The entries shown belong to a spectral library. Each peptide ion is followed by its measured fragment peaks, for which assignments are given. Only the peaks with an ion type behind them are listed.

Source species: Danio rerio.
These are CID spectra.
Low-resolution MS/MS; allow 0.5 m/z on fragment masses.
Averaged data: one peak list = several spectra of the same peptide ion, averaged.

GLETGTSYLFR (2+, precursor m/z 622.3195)
322.2:145 [y2]; 401.2:54 [b4]
435.4:90 [y3]; 436.4:27 [y3 iso1]
440.2:38 [b5-H2O]; 458.2:33 [b5]
541.4:61 [b6-H2O]; 559.4:36 [b6]
598.4:116 [y4]; 599.4:44 [y4 iso1]
613.4:999 [parent-H2O^2]; 628.4:63 [b7-H2O]
629.4:28 [b7-H2O iso1]; 646.4:26 [b7]
685.4:113 [y5]; 686.4:49 [y5 iso1]
786.6:92 [y6]; 787.6:40 [y6 iso1]
791.4:35 [b8-H2O]; 809.4:31 [b8]
843.6:130 [y7]; 844.6:59 [y7 iso1]
904.6:49 [b9-H2O]; 922.4:63 [b9]
923.4:30 [b9 iso1]; 926.6:53 [y8-H2O]
944.6:138 [y8]; 945.6:70 [y8 iso1]
1069.6:37 [b10]; 1073.6:34 [y9]
Match probability: 0.99

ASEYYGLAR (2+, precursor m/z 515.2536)
175.0:92 [y1]; 246.0:407 [y2]
270.0:207 [b3-H2O]; 288.0:121 [b3]
359.2:158 [y3]; 416.2:946 [y4]
417.2:220 [y4 iso1]; 433.2:146 [b4-H2O]
436.2:113 [y7^2]; 451.2:264 [b4]
452.2:84 [b4 iso1]; 479.8:126 [y8^2]
506.2:866 [parent-H2O^2]; 579.4:999 [y5]
596.2:197 [b5-H2O]; 614.2:319 [b5]
615.2:120 [b5 iso1]; 742.4:692 [y6]
743.4:294 [y6 iso1]; 766.4:96 [b7-H2O]
784.4:189 [b7]; 785.4:99 [b7 iso1]
837.4:82 [b8-H2O]; 855.4:110 [b8]
871.4:369 [y7]; 872.4:174 [y7 iso1]
Match probability: 0.99